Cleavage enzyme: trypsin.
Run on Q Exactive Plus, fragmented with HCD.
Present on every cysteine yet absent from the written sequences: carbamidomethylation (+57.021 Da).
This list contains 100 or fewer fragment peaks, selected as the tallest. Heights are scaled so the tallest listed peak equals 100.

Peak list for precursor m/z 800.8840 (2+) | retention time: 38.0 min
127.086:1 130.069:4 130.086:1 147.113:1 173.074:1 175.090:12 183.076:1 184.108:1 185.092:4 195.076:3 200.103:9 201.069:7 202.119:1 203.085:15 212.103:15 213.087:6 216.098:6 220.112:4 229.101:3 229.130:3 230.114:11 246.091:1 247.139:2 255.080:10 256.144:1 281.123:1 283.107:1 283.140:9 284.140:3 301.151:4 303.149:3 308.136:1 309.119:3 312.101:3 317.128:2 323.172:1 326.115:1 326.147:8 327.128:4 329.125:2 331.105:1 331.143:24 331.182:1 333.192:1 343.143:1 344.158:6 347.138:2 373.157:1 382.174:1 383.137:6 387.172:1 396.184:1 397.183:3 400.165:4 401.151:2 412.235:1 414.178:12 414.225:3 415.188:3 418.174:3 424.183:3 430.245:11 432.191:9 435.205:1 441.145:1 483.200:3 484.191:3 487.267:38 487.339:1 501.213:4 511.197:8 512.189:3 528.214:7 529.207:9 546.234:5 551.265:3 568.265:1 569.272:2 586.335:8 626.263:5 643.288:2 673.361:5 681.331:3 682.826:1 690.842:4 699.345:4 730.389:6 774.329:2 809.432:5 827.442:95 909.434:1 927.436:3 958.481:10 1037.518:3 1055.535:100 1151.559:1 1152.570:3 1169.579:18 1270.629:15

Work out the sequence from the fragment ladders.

From precursor m/z 800.8840 and charge 2+, the neutral mass comes to 1599.753 Da.

Here is the y series, read from the C-terminus and starting from water plus a proton (19.018):
y1 147.113: +128.095 = K
y2 333.192: +186.079 = W
y3 430.245: +97.053 = P
y4 487.267: +57.022 = G
y5 586.335: +99.068 = V
y6 673.361: +87.026 = S
y7 730.389: +57.028 = G
y8 827.442: +97.053 = P
y9 958.481: +131.039 = M
y10 1055.535: +97.054 = P
y11 1169.579: +114.044 = N
y12 1270.629: +101.050 = T
From the end of the y ladder to the whole peptide (MH+): 330.13 = a stretch of undetermined residues

The b ions, taken from the N-terminus, build up from a proton (1.007):
b2 203.085: +202.078 = a gap, perhaps A + M, or D + S, or T + T
b3 331.143: +128.058 = Q
b4 432.191: +101.048 = T
b5 546.234: +114.043 = N
b6 643.288: +97.054 = P
b7 774.329: +131.041 = M

Combined: [gap 202.078]QTNPMPGSVGPWK. These steps give only the mass of each gap.

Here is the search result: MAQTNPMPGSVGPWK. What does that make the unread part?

Gap 202.078 -> MA (202.078)
The whole peptide comes to 1599.754 Da, against 1599.753 measured.

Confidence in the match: 99%
Fragment assignments:
mz,ion
147.113,y1
333.192,y2
430.245,y3
487.267,y4
586.335,y5
673.361,y6
730.389,y7
827.442,y8
414.225,y8^2
958.481,y9
1055.535,y10
1169.579,y11
1270.629,y12
203.085,b2
331.143,b3
432.191,b4
546.234,b5
643.288,b6
774.329,b7
130.086,y1-NH3
412.235,y3-H2O
809.432,y8-H2O
1037.518,y10-H2O
1151.559,y11-H2O
690.842,y13-H2O^2
414.178,b4-H2O
529.207,b5-NH3
626.263,b6-NH3
175.090,a2
303.149,a3
184.108,NP-CO internal
200.103,AQ internal
202.119,QT-CO internal
212.103,NP internal
216.098,TN internal
229.101,PM internal
230.114,QT internal
256.144,PW-CO internal
283.140,AQT-H2O internal
284.140,PW internal
301.151,AQT internal
326.147,QTN-H2O internal
343.143,NPM internal
344.158,QTN internal
373.157,MPGS internal
569.272,PMPGSV internal